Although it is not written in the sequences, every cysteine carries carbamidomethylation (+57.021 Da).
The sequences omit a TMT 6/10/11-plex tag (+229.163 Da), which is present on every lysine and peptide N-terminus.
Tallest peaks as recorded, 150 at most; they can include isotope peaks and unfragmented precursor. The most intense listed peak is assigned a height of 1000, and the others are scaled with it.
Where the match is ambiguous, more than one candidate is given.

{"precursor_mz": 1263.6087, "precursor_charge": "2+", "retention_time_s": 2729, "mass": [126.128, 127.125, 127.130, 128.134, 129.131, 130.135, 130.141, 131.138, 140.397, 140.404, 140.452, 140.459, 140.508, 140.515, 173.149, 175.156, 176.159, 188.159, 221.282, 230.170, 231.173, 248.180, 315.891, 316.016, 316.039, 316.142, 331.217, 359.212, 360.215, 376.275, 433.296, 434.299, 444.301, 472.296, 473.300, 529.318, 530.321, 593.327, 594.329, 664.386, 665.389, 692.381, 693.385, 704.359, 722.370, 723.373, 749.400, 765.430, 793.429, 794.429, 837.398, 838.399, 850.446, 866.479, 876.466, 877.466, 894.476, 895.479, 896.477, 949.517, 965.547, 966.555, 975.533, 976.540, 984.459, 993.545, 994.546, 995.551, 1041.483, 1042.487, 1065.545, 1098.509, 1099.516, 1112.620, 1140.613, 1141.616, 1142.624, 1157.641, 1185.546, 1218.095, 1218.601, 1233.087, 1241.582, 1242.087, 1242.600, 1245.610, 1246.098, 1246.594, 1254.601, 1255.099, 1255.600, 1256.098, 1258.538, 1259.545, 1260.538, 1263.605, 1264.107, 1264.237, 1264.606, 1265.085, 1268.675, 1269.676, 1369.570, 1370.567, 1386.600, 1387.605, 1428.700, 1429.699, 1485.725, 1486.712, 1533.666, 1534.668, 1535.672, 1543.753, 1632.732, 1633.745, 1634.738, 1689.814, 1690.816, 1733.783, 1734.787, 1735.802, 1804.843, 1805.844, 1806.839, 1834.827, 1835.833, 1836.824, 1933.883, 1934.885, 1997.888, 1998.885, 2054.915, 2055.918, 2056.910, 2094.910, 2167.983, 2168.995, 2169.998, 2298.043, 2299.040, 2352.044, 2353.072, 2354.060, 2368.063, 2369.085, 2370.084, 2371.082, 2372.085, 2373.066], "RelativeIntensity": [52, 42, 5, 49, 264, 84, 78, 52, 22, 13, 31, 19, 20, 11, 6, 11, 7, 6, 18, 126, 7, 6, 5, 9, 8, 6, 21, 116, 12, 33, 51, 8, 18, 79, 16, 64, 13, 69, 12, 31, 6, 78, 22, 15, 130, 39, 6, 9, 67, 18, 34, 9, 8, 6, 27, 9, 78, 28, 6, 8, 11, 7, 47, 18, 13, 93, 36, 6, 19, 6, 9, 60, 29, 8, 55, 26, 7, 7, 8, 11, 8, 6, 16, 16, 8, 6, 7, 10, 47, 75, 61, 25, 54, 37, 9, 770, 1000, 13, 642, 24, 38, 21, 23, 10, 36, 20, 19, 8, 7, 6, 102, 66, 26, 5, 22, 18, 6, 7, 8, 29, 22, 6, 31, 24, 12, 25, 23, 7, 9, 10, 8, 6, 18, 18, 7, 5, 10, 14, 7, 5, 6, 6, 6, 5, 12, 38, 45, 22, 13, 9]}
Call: ELGYTTVFQCGGFDECGK
Probability: 0.99
Mods: only the fixed ones; Elemental formula: C105[13C]8H170N24[15N]2O35S2; Backbone bonds with an ion: 17 of 17; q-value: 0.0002; Measured neutral mass: 2525.203 Da; Stretches of unproven order: none
Interpreted peaks: prec++ 13C 1264.107 | prec++ 1263.605 | prec++ 13C2 1264.606 | reporter 129.131 | y4 722.370 | tag ion 230.170 | b1 359.212 | y11 1533.666 | b7 993.545 | reporter 130.135 | b2 472.296 | b6 894.476 | b4 692.381 | reporter 130.141 | prec-H2O++ 13C 1255.099 | y3 593.327 | b5 793.429 | y11 13C 1534.668 | b3 529.318 | prec-H2O++ 13C2 1255.600 | y8 1098.509 | b8 1140.613 | y9 1258.538 | reporter 126.128 | reporter 131.138 | y2 433.296 | reporter 128.134 | prec-H2O++ 1254.601 | b7-H2O 975.533 | reporter 127.125 | y4 13C 723.373 | b9 1268.675 | y9 13C 1259.545 | b7 13C 994.546 | y10 1386.600 | y5 837.398 | y1 376.275 | b14 1804.843 | a4 664.386 | y13 1733.783 | y8 13C 1099.516 | b6 13C 895.479 | b6-H2O 876.466 | y11 13C2 1535.672 | b8 13C 1141.616 | y14 1834.827 | prec-H2O++ 13C3 1256.098 | b14 13C 1805.844 | y10-NH3 1369.570 | y14 13C 1835.833 | y13 13C 1734.787 | b4 13C 693.385 | y12 1632.732 | b9 13C 1269.676 | a1 331.217 | y10 13C 1387.605 | y7 1041.483 | b10 1428.700 | b5 13C 794.429 | y16 13C 2055.918 | y12 13C 1633.745 | b7-H2O 13C 976.540 | y16 2054.915 | a2 444.301 | b2 13C 473.300 | y4-H2O 704.359 | y17 13C 2168.995 | b3 13C 530.321 | y6 984.459 | b1 13C 360.215 | y3 13C 594.329 | b14 13C2 1806.839 | a7 965.547 | y17 2167.983 | y10-NH3 13C 1370.567 | b15 13C 1934.885 | b6-H2O 13C 877.466 | a5 765.430 | y9 13C2 1260.538 | y5 13C 838.399 | b15 1933.883 | b10 13C 1429.699 | b13 13C 1690.816 | a8 1112.620 | y2 13C 434.299 | y15 1997.888 | y17 13C2 2169.998 | b11 1485.725 | y16 13C2 2056.910 | tag ion 13C 231.173 | b13 1689.814 | b8 13C2 1142.624 | a7 13C 966.555 | y14 13C2 1836.824 | y7 13C 1042.487 | y13 13C2 1735.802 | a6 866.479 | b6 13C2 896.477 | y12 13C2 1634.738 | a4 13C 665.389 | b7 13C2 995.551 | y15 13C 1998.885 | reporter 127.130

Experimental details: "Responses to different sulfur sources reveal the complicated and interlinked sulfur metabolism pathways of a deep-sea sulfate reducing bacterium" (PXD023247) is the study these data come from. Derived from Oceanidesulfovibrio marinus. Protease used: trypsin. Instrument and fragmentation method: Q Exactive Plus, HCD.